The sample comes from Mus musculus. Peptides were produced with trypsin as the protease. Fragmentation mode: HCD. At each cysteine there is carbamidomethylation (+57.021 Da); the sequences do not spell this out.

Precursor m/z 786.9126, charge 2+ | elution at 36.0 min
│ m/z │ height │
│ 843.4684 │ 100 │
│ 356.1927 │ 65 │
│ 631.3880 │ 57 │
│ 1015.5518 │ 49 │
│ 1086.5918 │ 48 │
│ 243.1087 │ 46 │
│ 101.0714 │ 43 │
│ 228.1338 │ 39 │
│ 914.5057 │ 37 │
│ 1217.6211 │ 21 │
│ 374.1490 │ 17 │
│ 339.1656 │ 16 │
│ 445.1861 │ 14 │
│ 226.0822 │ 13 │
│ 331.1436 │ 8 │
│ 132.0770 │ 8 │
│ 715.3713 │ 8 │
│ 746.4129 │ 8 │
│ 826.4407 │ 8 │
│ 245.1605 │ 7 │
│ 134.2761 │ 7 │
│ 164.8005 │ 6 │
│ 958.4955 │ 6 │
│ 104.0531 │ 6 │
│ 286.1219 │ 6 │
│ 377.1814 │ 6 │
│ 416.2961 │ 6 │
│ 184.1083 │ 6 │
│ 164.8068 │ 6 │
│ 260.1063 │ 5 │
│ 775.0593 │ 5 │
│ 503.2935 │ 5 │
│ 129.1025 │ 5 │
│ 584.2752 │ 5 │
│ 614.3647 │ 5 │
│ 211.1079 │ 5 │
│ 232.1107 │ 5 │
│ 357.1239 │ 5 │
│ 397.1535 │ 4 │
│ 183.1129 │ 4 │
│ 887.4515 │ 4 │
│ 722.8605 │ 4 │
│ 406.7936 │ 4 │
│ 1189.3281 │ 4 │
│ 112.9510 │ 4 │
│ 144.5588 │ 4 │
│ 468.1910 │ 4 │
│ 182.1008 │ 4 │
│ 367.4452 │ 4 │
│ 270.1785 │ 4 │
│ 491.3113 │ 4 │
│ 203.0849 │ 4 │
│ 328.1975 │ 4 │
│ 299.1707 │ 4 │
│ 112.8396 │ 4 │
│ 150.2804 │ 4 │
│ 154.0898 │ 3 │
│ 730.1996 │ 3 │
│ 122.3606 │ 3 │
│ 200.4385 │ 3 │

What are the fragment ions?
| m/z | ion |
|---|---|
| 101.0714 | immonium Q |
| 104.0531 | immonium M |
| 129.1025 | y1-18 |
| 203.0849 | MA internal |
| 211.1079 | b2-17 |
| 228.1338 | b2 |
| 232.1107 | QM-28 internal |
| 243.1087 | NQ internal |
| 260.1063 | QM internal |
| 328.1975 | a3 |
| 331.1436 | QMA internal |
| 339.1656 | b3-17 |
| 356.1927 | b3 |
| 374.1490 | NQM internal |
| 416.2961 | y3 |
| 445.1861 | NQMA internal |
| 584.2752 | PDSQR internal |
| 614.3647 | y5-17 |
| 631.3880 | y5 |
| 746.4129 | y6 |
| 826.4407 | y7-17 |
| 843.4684 | y7 |
| 914.5057 | y8 |
| 1015.5518 | y9 |
| 1086.5918 | y10 |
| 1217.6211 | y11 |

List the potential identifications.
{"INQMATAPDSQRLK": "99%"}